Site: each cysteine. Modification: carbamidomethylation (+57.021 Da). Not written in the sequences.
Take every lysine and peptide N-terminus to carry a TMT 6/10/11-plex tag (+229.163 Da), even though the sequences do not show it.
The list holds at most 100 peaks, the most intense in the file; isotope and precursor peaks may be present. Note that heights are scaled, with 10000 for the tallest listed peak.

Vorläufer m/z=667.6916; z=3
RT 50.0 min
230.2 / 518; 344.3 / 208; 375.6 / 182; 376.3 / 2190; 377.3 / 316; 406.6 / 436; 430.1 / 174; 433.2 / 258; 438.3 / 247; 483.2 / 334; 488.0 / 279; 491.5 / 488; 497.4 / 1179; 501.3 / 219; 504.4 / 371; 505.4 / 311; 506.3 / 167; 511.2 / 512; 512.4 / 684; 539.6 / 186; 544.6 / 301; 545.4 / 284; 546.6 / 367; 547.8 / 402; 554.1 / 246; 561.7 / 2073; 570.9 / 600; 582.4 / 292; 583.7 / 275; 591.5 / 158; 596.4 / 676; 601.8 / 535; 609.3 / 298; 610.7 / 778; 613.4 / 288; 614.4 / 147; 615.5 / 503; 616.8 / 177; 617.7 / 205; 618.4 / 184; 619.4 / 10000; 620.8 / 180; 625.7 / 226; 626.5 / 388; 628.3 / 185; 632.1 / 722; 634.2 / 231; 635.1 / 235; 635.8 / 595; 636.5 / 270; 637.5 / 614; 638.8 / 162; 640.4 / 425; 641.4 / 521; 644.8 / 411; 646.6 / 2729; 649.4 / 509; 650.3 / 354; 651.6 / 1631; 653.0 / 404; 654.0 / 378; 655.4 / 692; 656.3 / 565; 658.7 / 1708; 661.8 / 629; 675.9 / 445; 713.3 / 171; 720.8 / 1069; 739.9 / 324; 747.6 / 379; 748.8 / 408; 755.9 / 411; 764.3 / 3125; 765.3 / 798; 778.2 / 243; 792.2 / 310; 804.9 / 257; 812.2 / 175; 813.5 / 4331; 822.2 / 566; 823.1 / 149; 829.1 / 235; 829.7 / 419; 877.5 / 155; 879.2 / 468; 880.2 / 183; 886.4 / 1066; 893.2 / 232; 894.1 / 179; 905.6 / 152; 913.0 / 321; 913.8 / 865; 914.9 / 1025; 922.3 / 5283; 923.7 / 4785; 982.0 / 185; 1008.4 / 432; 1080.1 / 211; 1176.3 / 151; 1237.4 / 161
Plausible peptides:
  NYKEEDICDK - high
Calculated monoisotopic mass: 2000.0493 Da | Intensity explained: 38% | Backbone bonds with an ion: 7 of 9 | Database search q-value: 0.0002 | Source protein: E3 ubiquitin-protein ligase SHPRH (SHPRH, Q149N8) | Protein positions: 513-522 | Protein's organism: Homo sapiens | Residues the ladder does not order: Y2-E4
Annotated peaks:
344.3 → b1
376.3 → y1
377.3 → y1 13C
491.5 → y2
497.4 → b4^2
561.7 → b5^2
619.4 → b6^2
651.6 → y3
675.9 → b7^2
764.3 → y4
765.3 → y4 13C
813.5 → b9^2
829.7 → y9^2
1008.4 → y6

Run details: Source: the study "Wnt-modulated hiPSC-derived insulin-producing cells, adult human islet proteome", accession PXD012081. Taxonomy: Homo sapiens. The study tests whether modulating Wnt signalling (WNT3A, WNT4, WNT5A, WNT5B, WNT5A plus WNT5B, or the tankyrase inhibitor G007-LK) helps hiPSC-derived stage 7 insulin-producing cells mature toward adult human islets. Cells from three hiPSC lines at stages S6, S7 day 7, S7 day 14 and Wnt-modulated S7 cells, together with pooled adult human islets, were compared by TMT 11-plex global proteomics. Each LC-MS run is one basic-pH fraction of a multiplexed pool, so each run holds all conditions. Conditions of this sample: run type: fraction series; material: hiPSC-derived pancreatic endocrine cells and adult pancreatic islets (mixed in TMT pool); extract: basic pH reversed-phase peptide fraction. Enzyme used for proteolysis: trypsin. Run on Orbitrap Fusion, fragmented with CID. Low-resolution MS/MS; allow 0.5 m/z on fragment masses.